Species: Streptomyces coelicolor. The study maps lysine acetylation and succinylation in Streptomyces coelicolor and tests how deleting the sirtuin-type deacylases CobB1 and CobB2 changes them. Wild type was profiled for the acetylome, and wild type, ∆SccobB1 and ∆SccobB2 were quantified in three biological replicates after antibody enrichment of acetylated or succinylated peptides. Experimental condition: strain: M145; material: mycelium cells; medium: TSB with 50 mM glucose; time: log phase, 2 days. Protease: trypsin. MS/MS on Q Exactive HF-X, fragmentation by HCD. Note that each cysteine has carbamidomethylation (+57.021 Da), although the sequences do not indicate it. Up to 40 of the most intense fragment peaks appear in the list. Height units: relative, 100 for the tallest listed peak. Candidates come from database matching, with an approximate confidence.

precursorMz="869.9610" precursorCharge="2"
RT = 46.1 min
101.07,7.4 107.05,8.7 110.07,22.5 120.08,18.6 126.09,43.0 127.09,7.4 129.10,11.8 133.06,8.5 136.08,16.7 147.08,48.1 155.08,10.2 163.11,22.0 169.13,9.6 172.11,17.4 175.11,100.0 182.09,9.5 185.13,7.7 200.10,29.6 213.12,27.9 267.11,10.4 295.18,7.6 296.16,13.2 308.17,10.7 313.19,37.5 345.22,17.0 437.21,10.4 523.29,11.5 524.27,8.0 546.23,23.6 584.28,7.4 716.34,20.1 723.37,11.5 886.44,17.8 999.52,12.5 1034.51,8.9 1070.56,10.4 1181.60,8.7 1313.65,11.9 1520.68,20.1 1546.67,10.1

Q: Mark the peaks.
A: 101.07 = a_1, 110.07 = immonium H, 120.08 = immonium F, 126.09 = immonium K(ac)-17, 172.11 = a_2, 182.09 = b_2-18, 185.13 = int(AL), 200.10 = b_2, 267.11 = int(HE), 295.18 = b_3-18, 296.16 = b_3-17, 308.17 = int(GLH), 313.19 = b_3, 437.21 = int(GLHE), 523.29 = b_5-18, 524.27 = b_5-17, 546.23 = y_5, 716.34 = y_7, 723.37 = b_7-17, 886.44 = y_8, 999.52 = y_9, 1070.56 = y_10, 1181.60 = y_11-17, 1313.65 = y_12

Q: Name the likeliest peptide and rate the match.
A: QALLDQALK[+42.0106]GLHEFGG (prob. 99%)